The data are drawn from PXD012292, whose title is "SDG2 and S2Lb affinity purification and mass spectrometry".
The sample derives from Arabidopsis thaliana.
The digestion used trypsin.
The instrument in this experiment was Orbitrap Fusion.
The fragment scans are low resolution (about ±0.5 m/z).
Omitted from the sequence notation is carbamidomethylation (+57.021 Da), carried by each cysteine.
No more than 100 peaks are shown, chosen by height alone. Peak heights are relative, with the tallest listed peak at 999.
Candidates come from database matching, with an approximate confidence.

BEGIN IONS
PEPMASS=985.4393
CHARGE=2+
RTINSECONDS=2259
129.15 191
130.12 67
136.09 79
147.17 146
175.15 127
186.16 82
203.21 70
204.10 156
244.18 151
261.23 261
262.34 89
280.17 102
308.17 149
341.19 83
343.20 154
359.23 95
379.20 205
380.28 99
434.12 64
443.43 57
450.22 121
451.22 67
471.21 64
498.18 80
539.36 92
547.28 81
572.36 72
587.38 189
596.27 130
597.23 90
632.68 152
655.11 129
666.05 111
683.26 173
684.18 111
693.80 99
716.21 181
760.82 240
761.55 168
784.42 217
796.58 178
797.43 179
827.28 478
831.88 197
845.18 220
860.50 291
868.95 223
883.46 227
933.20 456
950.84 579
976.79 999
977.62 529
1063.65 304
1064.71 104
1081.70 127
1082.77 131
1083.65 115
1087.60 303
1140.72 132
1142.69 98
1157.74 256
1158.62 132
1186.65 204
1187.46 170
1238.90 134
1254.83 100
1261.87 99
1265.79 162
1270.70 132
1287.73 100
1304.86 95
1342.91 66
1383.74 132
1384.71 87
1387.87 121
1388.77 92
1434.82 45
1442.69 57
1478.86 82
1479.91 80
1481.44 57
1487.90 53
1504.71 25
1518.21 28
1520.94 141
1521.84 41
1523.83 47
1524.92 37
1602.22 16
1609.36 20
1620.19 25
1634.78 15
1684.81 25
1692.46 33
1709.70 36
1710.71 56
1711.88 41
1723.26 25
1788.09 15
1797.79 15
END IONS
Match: CFAAHEEEIVTSGYDNK - 90%
PTMs: only the fixed ones; Calculated mass: 1968.8524 Da; Precursor error: +5.9 ppm; Cleavages seen: 13 of 16; Neutral mass: 1968.864 Da; Residues whose order the peaks leave open: C1-F2, E8-I9, Y14-D15
Assigned peaks: precursor-H2O++ (976.79), b7-H2O+ (827.28), b9+ (1087.60), y2+ (261.23), y13++ (760.82), y8+ (883.46), b7+ (845.18), y7+ (784.42), b3+ (379.20), b10+ (1186.65), y15++ (831.88), y1-H2O+ (129.15), b5+ (587.38), b6+ (716.21), y14++ (796.58), y6+ (683.26), b10+ M+1 (1187.46), y2-NH3+ (244.18), b2+ (308.17), y1+ (147.17), y13+ (1520.94), y12+ (1383.74), y5+ (596.27), b4+ (450.22), a2+ (280.17), y11+ (1254.83), b11+ (1287.73), y3-NH3+ (359.23), y4+ (539.36), y12+ M+1 (1384.71), Y immonium (136.09), y13+ M+1 (1521.84), b15+ (1709.70)